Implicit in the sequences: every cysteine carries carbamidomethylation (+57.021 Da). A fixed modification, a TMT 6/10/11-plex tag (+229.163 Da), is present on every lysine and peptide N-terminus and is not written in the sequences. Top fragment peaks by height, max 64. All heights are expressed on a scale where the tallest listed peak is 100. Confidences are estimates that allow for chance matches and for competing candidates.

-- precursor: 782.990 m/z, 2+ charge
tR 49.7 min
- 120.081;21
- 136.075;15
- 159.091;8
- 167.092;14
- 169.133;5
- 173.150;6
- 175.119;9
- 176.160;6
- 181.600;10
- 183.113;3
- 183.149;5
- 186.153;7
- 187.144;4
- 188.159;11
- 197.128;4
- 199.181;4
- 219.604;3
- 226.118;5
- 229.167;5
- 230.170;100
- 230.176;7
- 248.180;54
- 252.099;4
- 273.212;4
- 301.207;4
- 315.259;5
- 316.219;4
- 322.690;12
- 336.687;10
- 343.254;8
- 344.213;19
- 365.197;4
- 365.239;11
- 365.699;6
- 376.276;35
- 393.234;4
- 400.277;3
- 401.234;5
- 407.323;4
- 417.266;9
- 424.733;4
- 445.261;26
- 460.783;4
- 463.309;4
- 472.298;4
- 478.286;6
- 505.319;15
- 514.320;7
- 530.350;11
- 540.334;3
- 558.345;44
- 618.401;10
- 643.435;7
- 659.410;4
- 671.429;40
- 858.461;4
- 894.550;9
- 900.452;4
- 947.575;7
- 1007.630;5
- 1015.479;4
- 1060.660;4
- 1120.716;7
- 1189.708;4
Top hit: NTLIIYLEK (prob. 0.99)
Intensity explained: 54%
Bonds covered: 7 of 8
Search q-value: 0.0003
Species: Rattus norvegicus
Measured neutral mass: 1563.965 Da
Stretches of unproven order: I5-Y6
Ions assigned: [(136.075, "immonium Y"), (230.170, "tag ion"), (316.219, "a(1)"), (344.213, "b(1)"), (376.276, "y(1)"), (417.266, "a(2)"), (445.261, "b(2)"), (505.319, "y(2)"), (530.350, "a(3)"), (540.334, "b(3)-H2O"), (558.345, "b(3)"), (618.401, "y(3)"), (643.435, "a(4)"), (671.429, "b(4)"), (894.550, "y(5)"), (947.575, "b(6)"), (1007.630, "y(6)"), (1060.660, "b(7)"), (1120.716, "y(7)"), (1189.708, "b(8)")]

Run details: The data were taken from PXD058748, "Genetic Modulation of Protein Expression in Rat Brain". The material is from Rattus norvegicus. The protein sample was treated with trypsin for digestion. The peptide ions were fragmented by HCD; the mass spectrometer was Orbitrap Fusion.